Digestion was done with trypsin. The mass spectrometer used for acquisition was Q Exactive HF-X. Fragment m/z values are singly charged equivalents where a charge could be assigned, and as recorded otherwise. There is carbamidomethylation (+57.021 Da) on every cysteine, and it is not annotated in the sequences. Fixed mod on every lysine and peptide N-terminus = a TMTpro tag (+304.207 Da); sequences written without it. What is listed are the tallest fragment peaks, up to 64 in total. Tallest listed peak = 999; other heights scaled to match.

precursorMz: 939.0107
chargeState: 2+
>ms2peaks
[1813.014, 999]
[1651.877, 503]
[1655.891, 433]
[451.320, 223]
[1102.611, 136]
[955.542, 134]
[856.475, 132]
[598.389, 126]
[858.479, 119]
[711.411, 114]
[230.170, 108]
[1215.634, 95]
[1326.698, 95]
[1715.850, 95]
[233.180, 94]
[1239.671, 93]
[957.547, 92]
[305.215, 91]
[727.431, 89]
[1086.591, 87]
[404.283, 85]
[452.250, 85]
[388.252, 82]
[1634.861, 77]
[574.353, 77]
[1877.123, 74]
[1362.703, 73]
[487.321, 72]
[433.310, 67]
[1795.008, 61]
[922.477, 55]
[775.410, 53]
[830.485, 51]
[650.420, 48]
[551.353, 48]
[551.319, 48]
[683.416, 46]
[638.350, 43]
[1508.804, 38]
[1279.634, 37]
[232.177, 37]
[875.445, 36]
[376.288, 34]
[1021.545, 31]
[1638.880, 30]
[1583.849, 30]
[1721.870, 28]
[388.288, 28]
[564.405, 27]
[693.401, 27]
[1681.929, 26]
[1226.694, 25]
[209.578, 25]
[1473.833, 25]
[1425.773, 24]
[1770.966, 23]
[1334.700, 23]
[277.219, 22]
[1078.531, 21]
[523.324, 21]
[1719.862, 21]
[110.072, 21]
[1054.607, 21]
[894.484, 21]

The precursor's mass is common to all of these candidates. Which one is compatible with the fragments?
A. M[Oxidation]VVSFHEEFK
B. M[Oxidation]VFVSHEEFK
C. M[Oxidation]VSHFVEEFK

Pick C, M[Oxidation]VSHFVEEFK. The matched b and y ions number 10 for A, 10 for B and 16 for C.

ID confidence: 99%
Peak assignments:
451.320 → y1
1102.611 → y6
955.542 → y5
856.475 → y4
598.389 → y2
858.479 → b5-CH4SO
711.411 → b4-CH4SO
1215.634 → b8-CH4SO
1326.698 → y8
1239.671 → y7
957.547 → b6-CH4SO
305.215 → cleaved tag
727.431 → y3
1086.591 → b7-CH4SO
452.250 → b1
574.353 → b3-CH4SO
1362.703 → b9-CH4SO
487.321 → b2-CH4SO
433.310 → y1-H2O
922.477 → b5
775.410 → b4
551.319 → b2
638.350 → b3
1279.634 → b8
1021.545 → b6
1425.773 → y9
523.324 → a2
110.072 → immonium H
894.484 → a5